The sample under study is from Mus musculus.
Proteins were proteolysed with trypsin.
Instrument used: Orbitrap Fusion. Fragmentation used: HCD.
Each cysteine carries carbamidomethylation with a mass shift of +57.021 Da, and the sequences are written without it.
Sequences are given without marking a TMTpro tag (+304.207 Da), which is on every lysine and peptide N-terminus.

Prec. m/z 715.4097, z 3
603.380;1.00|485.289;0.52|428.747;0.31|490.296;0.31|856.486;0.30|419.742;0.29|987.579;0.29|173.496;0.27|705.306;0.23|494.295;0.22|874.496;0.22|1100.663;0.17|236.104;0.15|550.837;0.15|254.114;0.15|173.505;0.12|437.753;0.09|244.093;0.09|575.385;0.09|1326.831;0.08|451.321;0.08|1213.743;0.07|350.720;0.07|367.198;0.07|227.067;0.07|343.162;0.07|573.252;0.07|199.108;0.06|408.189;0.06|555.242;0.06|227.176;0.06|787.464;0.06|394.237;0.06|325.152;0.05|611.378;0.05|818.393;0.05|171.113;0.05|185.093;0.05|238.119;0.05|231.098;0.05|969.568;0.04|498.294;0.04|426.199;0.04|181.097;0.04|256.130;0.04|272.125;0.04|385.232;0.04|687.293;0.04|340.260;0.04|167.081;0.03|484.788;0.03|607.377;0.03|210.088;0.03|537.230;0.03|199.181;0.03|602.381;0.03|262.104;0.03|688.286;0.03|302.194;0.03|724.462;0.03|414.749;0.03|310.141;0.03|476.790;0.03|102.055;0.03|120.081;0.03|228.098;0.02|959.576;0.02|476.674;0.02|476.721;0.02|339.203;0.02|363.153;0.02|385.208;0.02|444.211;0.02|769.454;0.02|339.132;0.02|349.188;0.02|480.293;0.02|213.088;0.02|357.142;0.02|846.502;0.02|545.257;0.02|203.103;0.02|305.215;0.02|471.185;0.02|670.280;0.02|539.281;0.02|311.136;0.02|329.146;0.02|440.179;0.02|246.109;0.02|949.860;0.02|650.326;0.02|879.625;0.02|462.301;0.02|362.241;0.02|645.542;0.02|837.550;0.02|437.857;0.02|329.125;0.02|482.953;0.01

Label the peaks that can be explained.
262.104 -> y2, 363.153 -> y3, 705.306 -> y7, 818.393 -> y8, 362.241 -> b1, 490.296 -> b2, 603.380 -> b3, 787.464 -> b5, 874.496 -> b6, 987.579 -> b7, 1100.663 -> b8, 1213.743 -> b9, 1326.831 -> b10, 244.093 -> y2-H2O, 687.293 -> y7-H2O, 688.286 -> y7-NH3, 769.454 -> b5-H2O, 856.486 -> b6-H2O, 969.568 -> b7-H2O, 462.301 -> a2, 575.385 -> a3, 846.502 -> a6, 167.081 -> int(PS-H2O), 171.113 -> int(PT-CO), 181.097 -> int(PT-H2O), 185.093 -> int(PS), 199.108 -> int(PT), 199.181 -> int(LL-CO), 203.103 -> int(TE-CO), 213.088 -> int(TE-H2O), 227.176 -> int(LL), 228.098 -> int(TGS-H2O), 231.098 -> int(TE), 238.119 -> int(PTG-H2O), 246.109 -> int(TGS), 254.114 -> int(PSS-H2O), 256.130 -> int(PTG), 272.125 -> int(PSS), 339.203 -> int(QIP), 340.260 -> int(LLL), 343.162 -> int(PTGS), 385.208 -> int(IPSS), 444.211 -> int(PTGST), 498.294 -> int(PSSLL), 573.252 -> int(PTGSTE), 611.378 -> int(PSSLLL), 102.055 -> E immonium, 305.215 -> whole tag

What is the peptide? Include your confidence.
#1 GQIPSSLLLLLPTGSTEN - 99%